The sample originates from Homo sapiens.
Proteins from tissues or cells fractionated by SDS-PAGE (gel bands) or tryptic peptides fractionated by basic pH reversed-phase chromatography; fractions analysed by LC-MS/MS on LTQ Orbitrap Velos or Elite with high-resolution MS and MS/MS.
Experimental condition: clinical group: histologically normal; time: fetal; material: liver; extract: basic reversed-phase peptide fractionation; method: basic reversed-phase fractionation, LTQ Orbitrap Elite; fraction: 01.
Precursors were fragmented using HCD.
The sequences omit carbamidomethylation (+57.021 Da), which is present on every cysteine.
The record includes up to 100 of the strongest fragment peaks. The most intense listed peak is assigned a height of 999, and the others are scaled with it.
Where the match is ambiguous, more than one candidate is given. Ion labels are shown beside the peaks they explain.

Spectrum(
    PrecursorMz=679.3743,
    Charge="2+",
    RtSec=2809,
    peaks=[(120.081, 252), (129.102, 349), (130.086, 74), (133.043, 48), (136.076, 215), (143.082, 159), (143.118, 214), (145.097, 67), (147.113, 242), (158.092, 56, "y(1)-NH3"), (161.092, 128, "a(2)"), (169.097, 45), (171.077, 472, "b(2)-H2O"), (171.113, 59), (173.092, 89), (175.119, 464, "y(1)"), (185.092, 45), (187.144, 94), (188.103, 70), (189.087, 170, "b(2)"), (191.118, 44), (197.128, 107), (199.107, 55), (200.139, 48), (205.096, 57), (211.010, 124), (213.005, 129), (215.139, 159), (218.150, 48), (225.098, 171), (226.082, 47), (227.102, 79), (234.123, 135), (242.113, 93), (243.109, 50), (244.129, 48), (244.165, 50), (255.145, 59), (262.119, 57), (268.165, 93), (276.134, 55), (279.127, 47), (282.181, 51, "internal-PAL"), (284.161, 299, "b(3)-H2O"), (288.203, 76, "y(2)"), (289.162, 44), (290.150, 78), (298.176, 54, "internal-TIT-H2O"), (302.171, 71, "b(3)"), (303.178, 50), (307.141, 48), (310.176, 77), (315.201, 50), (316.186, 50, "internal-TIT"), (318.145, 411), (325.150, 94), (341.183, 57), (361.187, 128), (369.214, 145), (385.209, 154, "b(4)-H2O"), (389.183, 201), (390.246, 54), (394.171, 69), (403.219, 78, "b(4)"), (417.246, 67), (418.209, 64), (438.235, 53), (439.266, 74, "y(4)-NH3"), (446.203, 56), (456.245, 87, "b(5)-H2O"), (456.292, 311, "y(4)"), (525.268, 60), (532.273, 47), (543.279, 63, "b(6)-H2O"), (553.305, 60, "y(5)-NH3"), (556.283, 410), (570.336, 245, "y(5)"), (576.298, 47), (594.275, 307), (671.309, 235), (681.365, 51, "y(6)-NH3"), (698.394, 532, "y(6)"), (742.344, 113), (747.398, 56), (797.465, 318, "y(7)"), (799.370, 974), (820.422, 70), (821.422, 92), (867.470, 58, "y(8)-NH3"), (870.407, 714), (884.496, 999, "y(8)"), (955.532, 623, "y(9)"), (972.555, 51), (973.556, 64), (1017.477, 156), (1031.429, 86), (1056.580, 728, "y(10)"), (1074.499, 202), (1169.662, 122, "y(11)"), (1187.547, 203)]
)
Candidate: STITASVQNPALR
Estimated confidence: almost certain, 99%
Mods: none; Chemical formula: C57H100N18O20; Monoisotopic mass: 1356.7361 Da; Mass error: -1.5 ppm; Protein's organism: Homo sapiens; Observed mass: 1356.734 Da; Residues the ladder does not order: S1-T2, P10-A11